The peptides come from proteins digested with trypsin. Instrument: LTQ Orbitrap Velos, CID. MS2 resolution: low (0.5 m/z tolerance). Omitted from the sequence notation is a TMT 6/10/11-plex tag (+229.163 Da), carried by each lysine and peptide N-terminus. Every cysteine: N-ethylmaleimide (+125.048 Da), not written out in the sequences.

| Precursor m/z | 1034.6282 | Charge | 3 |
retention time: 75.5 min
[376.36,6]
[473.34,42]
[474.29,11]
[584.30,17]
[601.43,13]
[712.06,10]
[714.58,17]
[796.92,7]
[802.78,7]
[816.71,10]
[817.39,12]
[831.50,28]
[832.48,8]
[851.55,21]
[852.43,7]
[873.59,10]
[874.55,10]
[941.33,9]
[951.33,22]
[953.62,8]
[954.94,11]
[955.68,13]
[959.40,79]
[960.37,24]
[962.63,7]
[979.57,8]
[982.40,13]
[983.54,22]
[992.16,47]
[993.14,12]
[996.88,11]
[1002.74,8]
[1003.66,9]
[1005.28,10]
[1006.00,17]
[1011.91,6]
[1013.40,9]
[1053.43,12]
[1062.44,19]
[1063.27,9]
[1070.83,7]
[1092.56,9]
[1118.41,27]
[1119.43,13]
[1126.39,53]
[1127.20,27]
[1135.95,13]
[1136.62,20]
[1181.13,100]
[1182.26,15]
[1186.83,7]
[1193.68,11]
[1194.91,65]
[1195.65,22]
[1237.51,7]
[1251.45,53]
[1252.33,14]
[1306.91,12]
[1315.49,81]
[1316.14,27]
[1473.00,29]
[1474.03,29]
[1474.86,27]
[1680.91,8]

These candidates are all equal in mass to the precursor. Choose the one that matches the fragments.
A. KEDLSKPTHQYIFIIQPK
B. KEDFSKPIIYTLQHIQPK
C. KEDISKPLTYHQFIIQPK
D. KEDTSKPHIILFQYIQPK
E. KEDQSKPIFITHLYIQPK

B, KEDFSKPIIYTLQHIQPK. b and y ions matched in the spectrum: 10 for A, 20 for B, 10 for C, 12 for D and 12 for E.

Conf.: firm
Peak annotations: 376.36 y1; 473.34 y2; 474.29 y2 isotope; 584.30 y3-NH3; 601.43 y3; 712.06 b6^2+; 714.58 y4; 796.92 b14^3+; 817.39 b8^2+; 831.50 b3; 832.48 b3 isotope; 851.55 y5; 852.43 y5 isotope; 873.59 b9^2+; 954.94 b10^2+; 962.63 y6-NH3; 979.57 y6; 996.88 b11-H2O^2+; 1006.00 b11^2+; 1062.44 b12^2+; 1092.56 y7; 1126.39 b13^2+; 1136.62 y15^2+; 1193.68 y8 or y16^2+; 1194.91 b14^2+; 1251.45 b15^2+; 1315.49 b16^2+